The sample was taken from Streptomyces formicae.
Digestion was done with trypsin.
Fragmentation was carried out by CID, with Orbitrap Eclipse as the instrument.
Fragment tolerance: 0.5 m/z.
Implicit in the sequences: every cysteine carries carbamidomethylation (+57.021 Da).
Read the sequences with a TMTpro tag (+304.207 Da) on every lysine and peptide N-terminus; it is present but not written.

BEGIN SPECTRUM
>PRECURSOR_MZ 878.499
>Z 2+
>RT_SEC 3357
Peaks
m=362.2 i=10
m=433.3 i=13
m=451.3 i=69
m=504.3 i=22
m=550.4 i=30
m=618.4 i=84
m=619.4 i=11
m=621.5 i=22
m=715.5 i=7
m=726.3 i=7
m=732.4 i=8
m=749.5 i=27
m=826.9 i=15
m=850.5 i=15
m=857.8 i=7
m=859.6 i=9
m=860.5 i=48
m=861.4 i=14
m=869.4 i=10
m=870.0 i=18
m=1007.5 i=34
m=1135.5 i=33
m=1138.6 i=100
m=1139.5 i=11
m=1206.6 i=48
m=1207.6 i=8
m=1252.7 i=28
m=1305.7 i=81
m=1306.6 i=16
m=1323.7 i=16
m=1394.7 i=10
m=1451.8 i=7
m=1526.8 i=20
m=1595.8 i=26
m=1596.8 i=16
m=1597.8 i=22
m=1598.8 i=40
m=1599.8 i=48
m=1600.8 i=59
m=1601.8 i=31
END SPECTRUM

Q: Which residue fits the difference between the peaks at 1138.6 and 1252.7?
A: The gap comes to 114.1. The residue that fits is asparagine (N), residue mass 114.0.

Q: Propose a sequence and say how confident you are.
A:
  GAANPYEQAVK [firm]

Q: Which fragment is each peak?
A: b1 362.2; b2 433.3; y1 451.3; b3 504.3; y2 550.4; b4 618.4; b4 isotope 619.4; y3 621.5; b5 715.5; y4-NH3 732.4; y4 749.5; a6 850.5; b6-H2O or y5-H2O 860.5; precursor-H2O++ 869.4; b7 1007.5; b8 1135.5; y7 1138.6; y7 isotope 1139.5; b9 1206.6; b9 isotope 1207.6; y8 1252.7; b10 1305.7; b10 isotope 1306.6; y9 1323.7; y10 1394.7

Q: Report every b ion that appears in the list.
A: b1, b2, b3, b4, b5, b7, b8, b9 and b10.